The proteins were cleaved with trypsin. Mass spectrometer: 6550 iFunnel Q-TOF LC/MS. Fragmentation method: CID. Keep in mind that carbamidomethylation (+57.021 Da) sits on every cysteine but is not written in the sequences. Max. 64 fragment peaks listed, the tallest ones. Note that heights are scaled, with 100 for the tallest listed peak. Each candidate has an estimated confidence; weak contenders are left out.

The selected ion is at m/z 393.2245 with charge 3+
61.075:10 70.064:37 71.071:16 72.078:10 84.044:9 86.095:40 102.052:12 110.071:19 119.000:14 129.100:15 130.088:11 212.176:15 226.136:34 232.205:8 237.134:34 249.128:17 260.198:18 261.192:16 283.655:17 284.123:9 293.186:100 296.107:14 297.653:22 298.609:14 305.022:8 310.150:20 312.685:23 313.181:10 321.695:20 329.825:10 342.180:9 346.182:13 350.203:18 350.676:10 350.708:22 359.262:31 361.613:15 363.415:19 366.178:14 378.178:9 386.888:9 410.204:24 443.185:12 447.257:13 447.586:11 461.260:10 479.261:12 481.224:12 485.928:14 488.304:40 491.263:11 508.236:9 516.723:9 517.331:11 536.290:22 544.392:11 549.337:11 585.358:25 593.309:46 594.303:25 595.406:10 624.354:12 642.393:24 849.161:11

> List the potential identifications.
- VHELGGPEVLK 99%

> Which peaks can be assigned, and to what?
260.198 (y2), 359.262 (y3), 488.304 (y4), 585.358 (y5), 293.186 (y5++), 642.393 (y6), 321.695 (y6++), 350.203 (y7++), 237.134 (b2), 366.178 (b3), 479.261 (b4), 536.290 (b5), 593.309 (b6), 410.204 (b8++), 130.088 (y1-NH3), 312.685 (y6-H2O++), 313.181 (y6-NH3++), 284.123 (internal GPE), 70.064 (immonium P), 72.078 (immonium V), 84.044 (immonium E-H2O), 86.095 (immonium L/I), 110.071 (immonium H)

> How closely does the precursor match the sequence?
Calc. m/z 393.2240, error +1.2 ppm.

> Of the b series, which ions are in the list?
b2, b3, b4, b5, b6 and b8.